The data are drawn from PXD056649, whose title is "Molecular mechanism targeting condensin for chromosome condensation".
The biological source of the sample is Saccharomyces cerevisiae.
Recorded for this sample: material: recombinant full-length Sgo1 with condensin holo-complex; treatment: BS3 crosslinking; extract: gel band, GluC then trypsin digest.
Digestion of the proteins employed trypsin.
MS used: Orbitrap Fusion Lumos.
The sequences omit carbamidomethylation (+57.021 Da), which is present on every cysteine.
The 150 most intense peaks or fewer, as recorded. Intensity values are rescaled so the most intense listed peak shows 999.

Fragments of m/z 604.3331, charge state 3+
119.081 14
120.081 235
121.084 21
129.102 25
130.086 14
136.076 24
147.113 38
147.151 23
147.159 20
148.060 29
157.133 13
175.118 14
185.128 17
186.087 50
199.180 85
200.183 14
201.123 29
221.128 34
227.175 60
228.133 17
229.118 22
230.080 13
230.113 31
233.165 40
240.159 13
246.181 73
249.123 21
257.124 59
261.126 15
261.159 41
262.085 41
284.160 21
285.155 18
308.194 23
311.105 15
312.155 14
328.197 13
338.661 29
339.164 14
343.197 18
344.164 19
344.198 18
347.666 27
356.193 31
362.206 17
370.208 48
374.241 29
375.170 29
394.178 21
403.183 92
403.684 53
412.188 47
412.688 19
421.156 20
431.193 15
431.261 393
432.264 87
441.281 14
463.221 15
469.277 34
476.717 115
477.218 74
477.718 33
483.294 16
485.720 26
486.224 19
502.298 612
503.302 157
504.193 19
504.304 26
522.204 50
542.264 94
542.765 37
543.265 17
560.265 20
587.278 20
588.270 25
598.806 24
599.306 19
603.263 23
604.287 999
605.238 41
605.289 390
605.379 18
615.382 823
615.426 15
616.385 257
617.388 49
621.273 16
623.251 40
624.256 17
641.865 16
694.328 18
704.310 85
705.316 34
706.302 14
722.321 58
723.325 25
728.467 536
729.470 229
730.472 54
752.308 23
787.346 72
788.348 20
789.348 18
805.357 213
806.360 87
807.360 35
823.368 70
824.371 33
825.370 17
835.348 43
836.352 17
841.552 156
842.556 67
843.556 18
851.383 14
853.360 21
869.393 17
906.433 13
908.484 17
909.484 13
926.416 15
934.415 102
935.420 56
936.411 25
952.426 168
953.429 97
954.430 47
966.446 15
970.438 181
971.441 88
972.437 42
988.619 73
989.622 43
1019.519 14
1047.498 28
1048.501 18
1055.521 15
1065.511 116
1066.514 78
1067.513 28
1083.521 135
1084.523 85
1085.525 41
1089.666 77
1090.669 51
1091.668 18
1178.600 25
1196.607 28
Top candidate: TCLM[Oxidation]TVTFLILAGQVK (confidence 0.99)
Calculated mass: 1809.9733 Da; Bonds covered: 14 of 15; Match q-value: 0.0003; From protein: Condensin complex subunit 1 (YCS4, Q06156); Protein's organism: Saccharomyces cerevisiae; Measured neutral mass: 1809.977 Da
Annotated peaks: 147.113 y1, 246.181 y2, 374.241 y3, 431.261 y4, 502.298 y5, 615.382 y6, 308.194 y6^2+, 728.467 y7, 841.552 y8, 988.619 y9, 1089.666 y10, 262.085 b2, 375.170 b3, 522.204 b4, 623.251 b5, 722.321 b6, 823.368 b7, 970.438 b8, 1083.521 b9, 1196.607 b10, 129.102 y1-H2O, 130.086 y1-NH3, 504.193 b4-H2O, 704.310 b6-H2O, 805.357 b7-H2O, 906.433 b8-CH4SO, 952.426 b8-H2O, 1019.519 b9-CH4SO, 1065.511 b9-H2O, 1178.600 b10-H2O, 694.328 a6, 1055.521 a9, 157.133 internal LA-CO, 185.128 internal LA, 186.087 internal GQ, 199.180 internal LI-CO, 201.123 internal TV, 221.128 internal TF-CO, 227.175 internal LI, 228.133 internal QV, 233.165 internal FL-CO, 249.123 internal TF, 257.124 internal AGQ, 261.126 internal LM[Oxidation], 261.159 internal FL, 285.155 internal GQV, 344.198 internal TFL-H2O, 356.193 internal AGQV, 362.206 internal TFL, 370.208 internal LAGQ, 421.156 internal CLM[Oxidation], 120.081 imm(F), 121.084 imm(F) isotope, 200.183 internal LI-CO isotope, 432.264 y4 isotope, 503.302 y5 isotope, 504.304 y5 2nd isotope, 616.385 y6 isotope, 617.388 y6 2nd isotope, 624.256 b5 isotope, 705.316 b6-H2O isotope, 723.325 b6 isotope, 729.470 y7 isotope, 730.472 y7 2nd isotope, 806.360 b7-H2O isotope, 807.360 b7-H2O 2nd isotope, 824.371 b7 isotope, 825.370 b7 2nd isotope, 842.556 y8 isotope, 843.556 y8 2nd isotope, 953.429 b8-H2O isotope, 954.430 b8-H2O 2nd isotope, 971.441 b8 isotope, 972.437 b8 2nd isotope, 989.622 y9 isotope, 1066.514 b9-H2O isotope, 1067.513 b9-H2O 2nd isotope, 1084.523 b9 isotope, 1085.525 b9 2nd isotope, 1090.669 y10 isotope, 1091.668 y10 2nd isotope